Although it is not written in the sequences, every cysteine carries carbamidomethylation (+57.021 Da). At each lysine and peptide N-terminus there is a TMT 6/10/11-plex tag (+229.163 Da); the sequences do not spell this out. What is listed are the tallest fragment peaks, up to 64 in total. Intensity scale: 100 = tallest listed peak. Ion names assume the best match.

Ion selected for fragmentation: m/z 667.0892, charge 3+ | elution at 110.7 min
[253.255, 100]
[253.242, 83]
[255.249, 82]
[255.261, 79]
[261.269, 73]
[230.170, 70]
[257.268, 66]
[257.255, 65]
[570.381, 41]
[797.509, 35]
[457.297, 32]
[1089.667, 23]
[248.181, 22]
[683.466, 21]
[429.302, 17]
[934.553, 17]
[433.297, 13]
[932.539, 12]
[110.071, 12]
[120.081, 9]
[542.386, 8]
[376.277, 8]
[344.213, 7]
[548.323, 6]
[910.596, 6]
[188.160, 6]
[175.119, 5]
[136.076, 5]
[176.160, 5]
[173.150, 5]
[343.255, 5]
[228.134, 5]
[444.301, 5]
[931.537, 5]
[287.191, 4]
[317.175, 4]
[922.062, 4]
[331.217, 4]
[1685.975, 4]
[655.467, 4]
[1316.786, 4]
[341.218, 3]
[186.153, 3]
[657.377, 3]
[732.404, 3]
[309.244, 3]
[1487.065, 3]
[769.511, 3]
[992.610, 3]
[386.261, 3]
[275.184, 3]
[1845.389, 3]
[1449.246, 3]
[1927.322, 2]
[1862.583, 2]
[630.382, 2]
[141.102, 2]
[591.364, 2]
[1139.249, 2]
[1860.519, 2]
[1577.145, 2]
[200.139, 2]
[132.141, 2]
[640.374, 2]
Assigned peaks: y(1) at 376.277 | y(2) at 433.297 | y(3) at 548.323 | y(5) at 992.610 | y(6) at 1089.667 | y(8) at 1316.786 | b(1) at 287.191 | b(2) at 344.213 | b(3) at 457.297 | b(4) at 570.381 | b(5) at 683.466 | b(6) at 797.509 | b(7) at 910.596 | a(3) at 429.302 | a(4) at 542.386 | a(5) at 655.467 | a(6) at 769.511 | internal IIN at 341.218 | internal PSKN(+0.98) at 657.377 | intact tag at 230.170
Match: GGLIINIPSKN(+0.98)GK
Reliability: 99%
Modifications: deamidation on N11 | Calculated monoisotopic mass: 1998.2446 Da | Share of listed intensity explained: 30% | From protein: ZP domain-containing protein (MGAL_10B052630, A0A8B6FDI6) | Protein positions: 356-368 | Taxon: Mytilus galloprovincialis | Precursor neutral mass: 1998.246 Da | Order not shown by the fragments: S9-K10

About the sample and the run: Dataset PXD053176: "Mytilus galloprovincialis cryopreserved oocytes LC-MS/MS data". Source species: Mytilus galloprovincialis. Recorded for this sample: material: oocytes; multiplexed conditions: seawater control, DMSO 1.5 M, ethylene glycol 1.5 M, each cryoprotectant with flash freezing or monitored slow freezing; fraction: 8. Protease: trypsin. Which instrument? LTQ Orbitrap Elite.